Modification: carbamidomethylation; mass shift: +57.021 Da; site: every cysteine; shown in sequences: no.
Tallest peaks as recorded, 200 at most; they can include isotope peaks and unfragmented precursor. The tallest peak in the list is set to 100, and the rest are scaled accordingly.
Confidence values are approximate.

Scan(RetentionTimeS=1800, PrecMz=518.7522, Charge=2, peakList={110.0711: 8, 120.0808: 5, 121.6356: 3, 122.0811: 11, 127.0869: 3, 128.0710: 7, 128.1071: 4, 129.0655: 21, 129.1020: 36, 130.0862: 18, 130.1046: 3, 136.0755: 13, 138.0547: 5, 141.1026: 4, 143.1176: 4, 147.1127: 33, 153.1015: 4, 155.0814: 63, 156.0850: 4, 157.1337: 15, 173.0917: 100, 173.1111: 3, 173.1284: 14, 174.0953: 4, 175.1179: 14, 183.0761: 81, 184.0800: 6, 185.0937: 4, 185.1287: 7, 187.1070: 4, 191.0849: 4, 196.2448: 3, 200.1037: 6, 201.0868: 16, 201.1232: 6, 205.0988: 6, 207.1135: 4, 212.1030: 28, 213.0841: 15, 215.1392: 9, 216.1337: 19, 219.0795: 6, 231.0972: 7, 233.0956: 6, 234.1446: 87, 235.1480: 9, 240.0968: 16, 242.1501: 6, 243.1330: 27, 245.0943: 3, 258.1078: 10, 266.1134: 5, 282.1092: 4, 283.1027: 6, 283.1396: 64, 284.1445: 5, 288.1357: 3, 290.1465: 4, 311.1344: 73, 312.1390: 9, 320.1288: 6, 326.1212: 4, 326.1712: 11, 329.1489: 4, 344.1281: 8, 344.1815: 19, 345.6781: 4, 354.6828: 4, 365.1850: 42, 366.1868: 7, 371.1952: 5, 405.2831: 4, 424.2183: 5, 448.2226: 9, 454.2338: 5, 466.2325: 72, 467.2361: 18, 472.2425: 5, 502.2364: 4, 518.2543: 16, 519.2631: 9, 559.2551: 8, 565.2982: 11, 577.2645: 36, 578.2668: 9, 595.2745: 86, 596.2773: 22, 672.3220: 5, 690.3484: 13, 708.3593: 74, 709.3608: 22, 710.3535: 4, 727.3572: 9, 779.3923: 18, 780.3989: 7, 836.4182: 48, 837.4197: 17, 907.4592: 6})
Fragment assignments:
147.1127 → y1
234.1446 → y2
365.1850 → y3
466.2325 → y4
595.2745 → y5
708.3593 → y6
354.6828 → y6^2
779.3923 → y7
836.4182 → y8
907.4592 → y9
454.2338 → y9^2
201.0868 → b2
258.1078 → b3
329.1489 → b4
672.3220 → b7
129.1020 → y1-H2O
130.0862 → y1-NH3
216.1337 → y2-H2O
448.2226 → y4-H2O
577.2645 → y5-H2O
690.3484 → y6-H2O
345.6781 → y6-H2O^2
183.0761 → b2-H2O
240.0968 → b3-H2O
311.1344 → b4-H2O
424.2183 → b5-H2O
173.0917 → a2
129.0655 → int. AG
157.1337 → int. AL-CO
185.1287 → int. AL
191.0849 → int. MS-CO
200.1037 → int. AGA
205.0988 → int. TM-CO
215.1392 → int. LE-CO
219.0795 → int. MS
231.0972 → int. ET
233.0956 → int. TM
242.1501 → int. GAL
243.1330 → int. LE
320.1288 → int. TMS
326.1712 → int. LET-H2O
344.1815 → int. LET
371.1952 → int. GALE
130.1046 → y1-H2O 13C
174.0953 → a2 13C
184.0800 → b2-H2O 13C
235.1480 → y2 13C
312.1390 → b4-H2O 13C
366.1868 → y3 13C
467.2361 → y4 13C
578.2668 → y5-H2O 13C
596.2773 → y5 13C
709.3608 → y6 13C
780.3989 → y7 13C
837.4197 → y8 13C
Rank 1: EAGALETMSK 99%
Mods: none
Calculated monoisotopic mass: 1035.4907 Da
Precursor mass error: -0.8 ppm
Share of listed intensity explained: 75%
Backbone bonds with an ion: 9 of 9
Source protein: Small ribosomal subunit protein uS2 (rpsB, Q1LNF8)
Position in protein: 121-130
Species: Cupriavidus metallidurans
Neutral mass: 1035.490 Da
Order not shown by the fragments: none

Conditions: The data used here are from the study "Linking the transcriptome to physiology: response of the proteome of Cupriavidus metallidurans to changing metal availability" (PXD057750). The sample was obtained from Cupriavidus metallidurans CH34. Experimental condition: medium: Tris-buffered mineral salt medium with sodium gluconate. Digestion enzyme: trypsin. Instrument: Orbitrap Exploris 480, HCD.